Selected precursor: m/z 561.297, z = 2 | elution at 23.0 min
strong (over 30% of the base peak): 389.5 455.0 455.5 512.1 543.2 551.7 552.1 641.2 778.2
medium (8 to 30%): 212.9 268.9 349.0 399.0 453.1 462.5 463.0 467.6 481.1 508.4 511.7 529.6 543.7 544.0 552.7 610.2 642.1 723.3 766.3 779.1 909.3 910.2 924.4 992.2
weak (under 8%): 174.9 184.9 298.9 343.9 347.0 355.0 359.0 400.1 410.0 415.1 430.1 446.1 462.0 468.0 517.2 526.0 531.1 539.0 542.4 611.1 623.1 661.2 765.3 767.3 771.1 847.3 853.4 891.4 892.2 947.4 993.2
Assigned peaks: 455.0 y7(2+) | 389.5 y6(2+) | 552.1 p-H2O(2+) | 641.2 y5 | 512.1 y4 | 778.2 y6 | 511.7 y8(2+) | 909.3 y7 | 610.2 b5 | 399.0 y3 | 723.3 b6 | 212.9 b2 | 779.1 y6 iso1 | 453.1 a4 | 910.2 y7 iso1 | 642.1 y5 iso1 | 481.1 b4 | 463.0 b4-H2O | 891.4 y7-H2O | 343.9 b3 | 947.4 b8 | 174.9 y1 | 623.1 y5-H2O | 611.1 b5 iso1 | 400.1 y3 iso1
Peptide: VLMHELSHR
Assignment confidence: confident, 99%
PTMs: none
Calculated mass: 1120.5811 Da
Intensity explained: 54%
Bond coverage: 7 of 8
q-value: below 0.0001
Measured neutral mass: 1120.579 Da

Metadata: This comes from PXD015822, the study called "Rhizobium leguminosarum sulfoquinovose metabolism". The sample was sourced from Rhizobium cf. leguminosarum. Conditions of this sample: material: whole cell lysate; treatment: sulfoquinovose. Cleavage enzyme: trypsin. Instrument: LTQ Orbitrap Elite (fragmentation by CID). Low-resolution MS/MS; allow 0.5 m/z on fragment masses.